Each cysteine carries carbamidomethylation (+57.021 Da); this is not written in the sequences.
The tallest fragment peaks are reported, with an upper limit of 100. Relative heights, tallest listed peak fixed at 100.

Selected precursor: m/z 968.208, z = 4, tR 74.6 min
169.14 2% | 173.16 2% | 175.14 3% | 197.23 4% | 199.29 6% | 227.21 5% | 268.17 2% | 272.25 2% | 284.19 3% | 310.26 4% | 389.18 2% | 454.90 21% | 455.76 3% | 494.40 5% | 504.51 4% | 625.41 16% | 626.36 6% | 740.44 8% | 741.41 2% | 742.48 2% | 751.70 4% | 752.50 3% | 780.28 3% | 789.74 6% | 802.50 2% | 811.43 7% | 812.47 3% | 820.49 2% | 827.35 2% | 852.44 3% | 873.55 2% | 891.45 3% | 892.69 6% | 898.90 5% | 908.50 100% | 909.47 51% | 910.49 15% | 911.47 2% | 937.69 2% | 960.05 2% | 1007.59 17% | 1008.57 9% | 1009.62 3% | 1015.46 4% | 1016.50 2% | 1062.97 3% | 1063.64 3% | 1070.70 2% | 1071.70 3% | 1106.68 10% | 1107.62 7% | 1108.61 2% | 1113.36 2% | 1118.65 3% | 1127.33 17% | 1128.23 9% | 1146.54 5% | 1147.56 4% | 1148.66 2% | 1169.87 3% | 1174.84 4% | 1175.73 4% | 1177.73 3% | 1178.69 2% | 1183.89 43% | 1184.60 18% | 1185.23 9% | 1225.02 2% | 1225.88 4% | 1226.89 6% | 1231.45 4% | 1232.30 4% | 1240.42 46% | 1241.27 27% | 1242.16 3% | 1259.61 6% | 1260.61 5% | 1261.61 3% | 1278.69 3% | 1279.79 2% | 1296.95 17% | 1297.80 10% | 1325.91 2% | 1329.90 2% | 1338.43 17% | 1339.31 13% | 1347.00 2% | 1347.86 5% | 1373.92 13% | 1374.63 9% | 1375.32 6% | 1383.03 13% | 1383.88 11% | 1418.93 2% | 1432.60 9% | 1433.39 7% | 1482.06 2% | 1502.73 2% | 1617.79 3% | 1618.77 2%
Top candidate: LLEEDDHYMINEDQQGGHQLIITAVVPADMGVYR
ID confidence: 0.90
PTMs: none | Formula: C168H261N45O56S2 | Backbone bonds with an ion: 19 of 33 | Source protein: Obscurin (OBSCN, Q5VST9) | Order not shown by the fragments: E3-H7, N11-E12, Q14-L20, G31-Y33
What each peak is:
y1	175.14
a2	199.29
b2	227.21
y8++	454.90
y4	494.40
y5	625.41
y5 isotope	626.36
y6	740.44
y6 isotope	741.41
y7	811.43
y7 isotope	812.47
b7	852.44
y8-NH3	891.45
y8	908.50
y8 isotope	909.47
y9	1007.59
y9 isotope	1008.57
b8	1015.46
b8 isotope	1016.50
y10	1106.68
y10 isotope	1107.62
y21++ or b19++	1127.33
b9	1146.54
b9 isotope	1147.56
y11	1177.73
y11 isotope	1178.69
b20++	1183.89
y22++	1184.60
b21++	1240.42
b10	1259.61
b10 isotope	1260.61
y12	1278.69
y12 isotope	1279.79
b22++	1296.95
b23-H2O++	1338.43
b24++	1383.03
b25++	1432.60
b12	1502.73
b13	1617.79
b13 isotope	1618.77

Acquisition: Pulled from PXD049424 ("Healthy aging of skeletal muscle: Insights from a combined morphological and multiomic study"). The material is from Homo sapiens. Experimental condition: material: skeletal muscle biopsy; clinical group: healthy (no neuromuscular disorder); extract: whole tissue protein lysate, tryptic digest. Proteolysis: trypsin. These are HCD spectra acquired on Orbitrap Fusion Lumos. Fragment masses are of low resolution, good to about 0.5 m/z.